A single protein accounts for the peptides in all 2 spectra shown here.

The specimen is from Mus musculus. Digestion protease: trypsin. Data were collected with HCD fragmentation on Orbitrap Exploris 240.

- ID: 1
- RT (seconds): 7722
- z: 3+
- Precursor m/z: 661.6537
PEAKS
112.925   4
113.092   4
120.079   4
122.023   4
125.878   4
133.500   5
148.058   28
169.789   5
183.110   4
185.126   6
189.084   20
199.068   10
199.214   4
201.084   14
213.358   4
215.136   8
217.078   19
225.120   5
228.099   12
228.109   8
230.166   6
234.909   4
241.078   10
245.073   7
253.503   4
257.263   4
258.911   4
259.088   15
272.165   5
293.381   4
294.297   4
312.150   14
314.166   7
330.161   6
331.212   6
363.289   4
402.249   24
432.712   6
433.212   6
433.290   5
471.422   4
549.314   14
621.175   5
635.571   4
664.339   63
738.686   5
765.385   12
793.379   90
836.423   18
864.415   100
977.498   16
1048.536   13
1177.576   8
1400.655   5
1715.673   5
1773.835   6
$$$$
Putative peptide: (tmt)-TAFDEAIAELDTLSEE 0.99
Marked peaks: 148.058 [y1], 331.212 [b1], 402.249 [b2], 549.314 [b3], 664.339 [b4], 793.379 [b5], 864.415 [b6], 977.498 [b7], 1048.536 [b8], 1177.576 [b9], 259.088 [y2-H2O], 765.385 [a5], 836.423 [a6], 185.126 [internal-AI], 189.084 [internal-DT-CO], 199.068 [internal-DT-H2O], 201.084 [internal-EA], 215.136 [internal-TL], 217.078 [internal-DT], 245.073 [internal-DE], 312.150 [internal-LDT-H2O], 314.166 [internal-EAI], 330.161 [internal-LDT], 120.079 [imm. F], 230.166 [intact tag]

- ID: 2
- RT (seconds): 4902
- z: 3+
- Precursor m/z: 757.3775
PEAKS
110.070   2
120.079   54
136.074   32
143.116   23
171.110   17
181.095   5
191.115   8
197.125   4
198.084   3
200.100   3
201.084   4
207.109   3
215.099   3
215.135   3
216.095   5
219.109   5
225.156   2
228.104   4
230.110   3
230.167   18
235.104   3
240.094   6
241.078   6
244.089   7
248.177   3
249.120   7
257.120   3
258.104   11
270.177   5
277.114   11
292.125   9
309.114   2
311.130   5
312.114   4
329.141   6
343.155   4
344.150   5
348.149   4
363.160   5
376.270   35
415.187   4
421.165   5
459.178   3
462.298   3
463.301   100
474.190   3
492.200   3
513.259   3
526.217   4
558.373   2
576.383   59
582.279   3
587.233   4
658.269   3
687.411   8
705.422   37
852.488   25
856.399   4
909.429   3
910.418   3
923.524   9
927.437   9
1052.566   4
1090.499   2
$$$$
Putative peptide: GIVDQSQQAYQEAFEISK(tmt) 0.99
Marked peaks: 376.270 [y1], 463.301 [y2], 576.383 [y3], 705.422 [y4], 852.488 [y5], 923.524 [y6], 1052.566 [y7], 171.110 [b2], 270.177 [b3], 513.259 [b5], 856.399 [b8], 927.437 [b9], 1090.499 [b10], 558.373 [y3-H2O], 687.411 [y4-H2O], 582.279 [b6-H2O], 909.429 [b9-H2O], 910.418 [b9-NH3], 143.116 [a2], 191.115 [internal-AF-CO], 198.084 [internal-QS-H2O], 200.100 [internal-QA], 201.084 [internal-EA], 207.109 [internal-AY-CO], 215.099 [internal-VD], 216.095 [internal-QS], 219.109 [internal-AF], 230.110 [internal-QE-CO], 235.104 [internal-AY], 240.094 [internal-QE-H2O], 244.089 [internal-DQ], 249.120 [internal-FE-CO], 257.120 [internal-QQ], 258.104 [internal-QE], 277.114 [internal-FE], 292.125 [internal-YQ], 311.130 [internal-QEA-H2O], 329.141 [internal-QEA], 343.155 [internal-VDQ], 344.150 [internal-QSQ], 348.149 [internal-EAF], 363.160 [internal-QAY], 415.187 [internal-SQQA], 421.165 [internal-YQE], 459.178 [internal-DQSQ], 492.200 [internal-AYQE], 120.079 [imm. F], 136.074 [imm. Y], 230.167 [intact tag]

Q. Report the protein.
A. 14-3-3 protein zeta/delta (Ywhaz, P63101).

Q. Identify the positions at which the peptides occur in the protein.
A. GIVDQSQQAYQEAFEISK (140-157), TAFDEAIAELDTLSEE (194-209).

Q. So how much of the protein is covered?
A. In residues: 34 of 245, or 14%.